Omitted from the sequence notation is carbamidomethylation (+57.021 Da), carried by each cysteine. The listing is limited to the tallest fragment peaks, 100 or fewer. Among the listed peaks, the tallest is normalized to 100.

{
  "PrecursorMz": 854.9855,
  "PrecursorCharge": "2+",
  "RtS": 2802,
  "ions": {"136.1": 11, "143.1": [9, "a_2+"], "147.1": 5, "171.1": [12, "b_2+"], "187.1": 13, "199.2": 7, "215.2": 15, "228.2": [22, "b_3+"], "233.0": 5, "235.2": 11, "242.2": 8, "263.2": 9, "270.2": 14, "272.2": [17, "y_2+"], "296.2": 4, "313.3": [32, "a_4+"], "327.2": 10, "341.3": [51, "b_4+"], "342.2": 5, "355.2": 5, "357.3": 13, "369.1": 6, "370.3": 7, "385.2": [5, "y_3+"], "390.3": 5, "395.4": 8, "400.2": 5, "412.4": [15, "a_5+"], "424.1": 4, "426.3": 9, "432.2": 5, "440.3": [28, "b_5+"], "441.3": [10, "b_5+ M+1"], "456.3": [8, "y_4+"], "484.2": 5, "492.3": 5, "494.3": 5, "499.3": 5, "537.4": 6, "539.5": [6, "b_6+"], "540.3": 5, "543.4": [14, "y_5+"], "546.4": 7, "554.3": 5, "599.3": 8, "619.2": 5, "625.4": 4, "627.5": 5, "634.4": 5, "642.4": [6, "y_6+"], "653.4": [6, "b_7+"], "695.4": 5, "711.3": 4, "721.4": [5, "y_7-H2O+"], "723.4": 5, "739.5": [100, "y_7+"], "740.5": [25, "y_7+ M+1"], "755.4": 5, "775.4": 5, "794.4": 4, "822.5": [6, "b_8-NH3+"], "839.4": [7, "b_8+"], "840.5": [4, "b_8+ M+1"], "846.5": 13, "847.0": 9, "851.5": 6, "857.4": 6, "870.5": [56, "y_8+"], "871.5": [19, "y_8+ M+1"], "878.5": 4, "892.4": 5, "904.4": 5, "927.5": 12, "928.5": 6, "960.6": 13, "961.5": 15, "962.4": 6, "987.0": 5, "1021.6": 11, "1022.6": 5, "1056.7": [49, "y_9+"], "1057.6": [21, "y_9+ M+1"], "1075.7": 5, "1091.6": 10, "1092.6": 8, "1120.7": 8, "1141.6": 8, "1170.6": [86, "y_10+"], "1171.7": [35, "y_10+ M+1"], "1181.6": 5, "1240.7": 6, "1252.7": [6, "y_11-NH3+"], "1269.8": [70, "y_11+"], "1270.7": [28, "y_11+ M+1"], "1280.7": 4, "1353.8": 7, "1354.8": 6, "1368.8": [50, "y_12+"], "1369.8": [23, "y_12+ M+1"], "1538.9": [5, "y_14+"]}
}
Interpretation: VAGIVVNWMPVSALPR
Est. probability: 99%
Also possible: -
Modified residues: none
Elemental formula: C79H129N21O19S
Theoretical neutral mass: 1707.9494 Da
Error: +4.1 ppm
Bonds covered: 13 of 15
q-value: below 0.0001
Source protein: Thiamine thiazole synthase (thi4, A9A485)
Position in protein: 151-166
Organism: Nitrosopumilus maritimus
Measured neutral mass: 1707.956 Da

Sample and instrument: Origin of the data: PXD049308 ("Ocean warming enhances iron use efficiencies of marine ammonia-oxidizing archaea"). The sample under study is from Nitrosopumilus maritimus SCM1. The study asks how growth temperature and iron availability interact to shape iron requirements and iron use efficiency in the marine ammonia-oxidizing archaeon Nitrosopumilus maritimus SCM1. Cultures were grown at 23, 27 and 32 °C under low-iron (250 nM) and high-iron (1.25 µM) conditions, and whole-cell proteomes were compared. The sample: strain: SCM1; material: whole cells; medium: trace metal clean medium with 1 mM ammonia. Protease for the digest: trypsin. For these measurements the instrument was Orbitrap Fusion. Fragment tolerance: 0.5 m/z.